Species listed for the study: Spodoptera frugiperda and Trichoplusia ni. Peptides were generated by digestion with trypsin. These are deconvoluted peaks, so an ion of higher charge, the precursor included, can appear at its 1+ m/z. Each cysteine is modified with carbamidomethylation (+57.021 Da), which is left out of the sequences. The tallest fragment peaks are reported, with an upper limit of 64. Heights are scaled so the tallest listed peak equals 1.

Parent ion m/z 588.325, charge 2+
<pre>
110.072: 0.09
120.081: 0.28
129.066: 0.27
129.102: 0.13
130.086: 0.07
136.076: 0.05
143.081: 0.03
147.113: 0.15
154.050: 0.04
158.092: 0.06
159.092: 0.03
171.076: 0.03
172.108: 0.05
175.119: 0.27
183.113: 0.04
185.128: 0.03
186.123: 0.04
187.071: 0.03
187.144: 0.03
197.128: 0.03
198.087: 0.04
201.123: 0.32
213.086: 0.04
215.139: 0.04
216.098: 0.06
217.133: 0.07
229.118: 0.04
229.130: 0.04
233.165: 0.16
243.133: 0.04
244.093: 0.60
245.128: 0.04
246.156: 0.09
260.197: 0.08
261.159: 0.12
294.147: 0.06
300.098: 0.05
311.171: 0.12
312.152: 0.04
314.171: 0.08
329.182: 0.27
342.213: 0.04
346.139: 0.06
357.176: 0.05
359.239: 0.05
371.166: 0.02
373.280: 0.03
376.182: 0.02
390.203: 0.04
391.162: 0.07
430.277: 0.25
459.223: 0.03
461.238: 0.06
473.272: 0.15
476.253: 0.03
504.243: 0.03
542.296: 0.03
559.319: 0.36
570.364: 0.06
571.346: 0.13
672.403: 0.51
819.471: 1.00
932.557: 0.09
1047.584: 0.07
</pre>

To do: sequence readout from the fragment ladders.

The precursor ion at m/z 588.325 carries charge 2+, so its neutral mass is 1174.635 Da.

The y series goes from the C-terminus, and its starting value is water plus a proton (19.018):
y1 175.119: +156.101 = R
y2 246.156: +71.037 = A
y3 359.239: +113.083 = L/I
y4 430.277: +71.038 = A
y5 559.319: +129.042 = E
y6 672.403: +113.084 = L/I
y7 819.471: +147.068 = F
y8 932.557: +113.086 = L/I
y9 1047.584: +115.027 = D
Last y ion to MH+: 128.06 = a gap (could be Q, or A + G, in either order)

Start at 1.007 (a proton) and follow the b series from the N-terminus:
b(n) 129.066: +128.059 = a gap (could be Q, or A + G, in either order)
b(n) 244.093: +115.027 = D
b(n) 357.176: +113.083 = L/I
b(n) 504.243: +147.067 = F

These singly charged ions give only part of the sequence: [128.059]DLFLEALAR. L = Leu or Ile.

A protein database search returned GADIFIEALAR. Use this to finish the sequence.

128.059 = GA (calculated 128.059)
The whole peptide comes to 1174.635 Da, against 1174.635 measured.

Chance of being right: 0.99
Peak identities:
mz,ion
120.081,immonium F
129.066,b2
158.092,y1-NH3
175.119,y1
185.128,internal AL
187.071,internal AD
201.123,internal DI-CO
215.139,internal IE-CO
216.098,a3
229.118,internal DI
229.130,y2-NH3
233.165,internal IF-CO
243.133,internal IE
244.093,b3
246.156,y2
261.159,internal IF
314.171,internal IEA
329.182,a4
342.213,y3-NH3
357.176,b4
359.239,y3
390.203,internal FIE
430.277,y4
461.238,internal FIEA
476.253,a5
504.243,b5
542.296,y5-NH3
559.319,y5
672.403,y6
819.471,y7
932.557,y8
1047.584,y9